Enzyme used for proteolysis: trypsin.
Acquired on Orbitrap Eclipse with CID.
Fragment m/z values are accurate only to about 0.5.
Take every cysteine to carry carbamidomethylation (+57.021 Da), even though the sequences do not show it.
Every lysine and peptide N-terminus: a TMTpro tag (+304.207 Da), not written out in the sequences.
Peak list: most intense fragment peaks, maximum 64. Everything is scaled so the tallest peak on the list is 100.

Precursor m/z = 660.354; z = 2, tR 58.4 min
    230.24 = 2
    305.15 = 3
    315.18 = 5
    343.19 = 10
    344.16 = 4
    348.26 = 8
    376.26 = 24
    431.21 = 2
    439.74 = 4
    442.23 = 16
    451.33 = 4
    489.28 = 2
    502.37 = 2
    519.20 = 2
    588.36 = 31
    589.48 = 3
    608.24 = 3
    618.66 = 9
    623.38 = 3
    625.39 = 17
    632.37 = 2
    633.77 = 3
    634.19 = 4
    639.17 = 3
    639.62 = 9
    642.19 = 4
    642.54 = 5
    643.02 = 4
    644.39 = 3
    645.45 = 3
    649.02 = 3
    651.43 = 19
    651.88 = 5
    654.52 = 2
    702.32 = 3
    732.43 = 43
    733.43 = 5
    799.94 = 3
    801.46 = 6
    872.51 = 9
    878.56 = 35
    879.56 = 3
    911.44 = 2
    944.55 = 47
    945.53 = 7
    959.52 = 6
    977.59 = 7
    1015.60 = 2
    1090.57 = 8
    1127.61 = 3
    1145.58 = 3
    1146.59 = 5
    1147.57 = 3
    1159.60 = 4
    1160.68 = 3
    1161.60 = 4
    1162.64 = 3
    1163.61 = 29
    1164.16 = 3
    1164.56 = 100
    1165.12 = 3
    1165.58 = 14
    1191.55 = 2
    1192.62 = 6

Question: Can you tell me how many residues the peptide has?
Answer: The peptide is 9 residues long.

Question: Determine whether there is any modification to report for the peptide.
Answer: None.

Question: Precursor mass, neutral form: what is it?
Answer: From (m/z − 1.00728) × 2 we get 1318.693 Da.

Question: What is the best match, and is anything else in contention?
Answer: APDNVASWR, probability 99%

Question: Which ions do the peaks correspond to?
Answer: 519.20 [y4]; 732.43 [y6]; 944.55 [y8]; 376.26 [b1]; 588.36 [b3]; 702.32 [b4]; 801.46 [b5]; 872.51 [b6]; 959.52 [b7]; 1145.58 [b8]; 343.19 [y2-H2O]; 431.21 [y3-NH3]; 1127.61 [b8-H2O]; 348.26 [a1]; 651.43 [precursor-H2O++]; 589.48 [b3 isotope]; 733.43 [y6 isotope]; 945.53 [y8 isotope]

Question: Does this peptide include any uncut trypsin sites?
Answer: There are none.

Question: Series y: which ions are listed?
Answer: y4, y6 and y8.

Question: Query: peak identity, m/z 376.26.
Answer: You are looking at b1 at m/z 376.26, which corresponds to the first residue (A), charge 1+.

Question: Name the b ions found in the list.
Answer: b1, b3, b4, b5, b6, b7 and b8.